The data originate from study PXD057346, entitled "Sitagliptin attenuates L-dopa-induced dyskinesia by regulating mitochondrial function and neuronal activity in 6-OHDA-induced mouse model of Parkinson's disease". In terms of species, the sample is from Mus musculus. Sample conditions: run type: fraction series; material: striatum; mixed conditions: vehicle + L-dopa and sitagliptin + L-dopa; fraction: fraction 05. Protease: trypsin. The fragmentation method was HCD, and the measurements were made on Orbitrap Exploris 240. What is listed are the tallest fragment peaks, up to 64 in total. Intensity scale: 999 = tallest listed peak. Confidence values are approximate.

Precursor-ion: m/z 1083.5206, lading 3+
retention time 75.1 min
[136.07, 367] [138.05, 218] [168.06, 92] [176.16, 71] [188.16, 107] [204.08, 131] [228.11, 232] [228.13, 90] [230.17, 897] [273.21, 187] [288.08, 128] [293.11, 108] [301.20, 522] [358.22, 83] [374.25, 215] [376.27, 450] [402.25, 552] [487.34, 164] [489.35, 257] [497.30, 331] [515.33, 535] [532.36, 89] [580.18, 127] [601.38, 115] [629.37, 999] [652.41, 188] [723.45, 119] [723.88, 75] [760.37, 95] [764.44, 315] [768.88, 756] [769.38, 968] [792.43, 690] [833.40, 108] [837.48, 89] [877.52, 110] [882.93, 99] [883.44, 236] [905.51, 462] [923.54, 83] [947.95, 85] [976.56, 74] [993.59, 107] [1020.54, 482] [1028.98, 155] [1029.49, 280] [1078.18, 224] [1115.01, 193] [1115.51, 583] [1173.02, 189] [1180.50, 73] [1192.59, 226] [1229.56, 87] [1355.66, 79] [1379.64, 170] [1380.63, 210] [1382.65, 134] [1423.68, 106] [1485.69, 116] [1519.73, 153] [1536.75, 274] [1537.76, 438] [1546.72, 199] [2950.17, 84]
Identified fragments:
376.27: y1 +K[TMT6plex]
489.35: y2 +L
652.41: y3 +Y
723.45: y4 +A
837.48: y5 +N
993.59: y6 +R
497.30: y6++
1536.75: y12
768.88: y12++
833.40: y13++ +E
882.93: y14++ +V
1028.98: y16++ +YE
1115.01: y18++ +GD
301.20: b1 +[TMT6plex]-A
402.25: b2 +T
515.33: b3 +L
629.37: b4 +N
792.43: b5 +Y
905.51: b6 +L
1020.54: b7 +N[Deamidated]
1192.59: b9 +GD
976.56: y6-NH3
1519.73: y12-NH3
760.37: y12-NH3++
273.21: a1
374.25: a2
487.34: a3
601.38: a4
764.44: a5
877.52: a6
228.13: LN internal
288.08: N[Deamidated]GD internal
293.11: YE internal
136.07: imm Y
230.17: tag ion
769.38: y12++ iso1
1029.49: y16++ iso1
1537.76: y12 iso1
Possible identities:
- [TMT6plex]-ATLNYLN[Deamidated]GDYEVEPGC[Carbamidomethyl]GGDRNAYLK[TMT6plex] 99%
Modified residues: a TMT 6/10/11-plex tag on the N-terminus, deamidation on N7, carbamidomethylation on C16 and a TMT 6/10/11-plex tag on K25 | Theoretical neutral mass: 3247.5861 Da | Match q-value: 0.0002 | Species: Mus musculus | Measured neutral mass: 3247.540 Da | Order not shown by the fragments: G8-D9, Y10-E11, P14-D19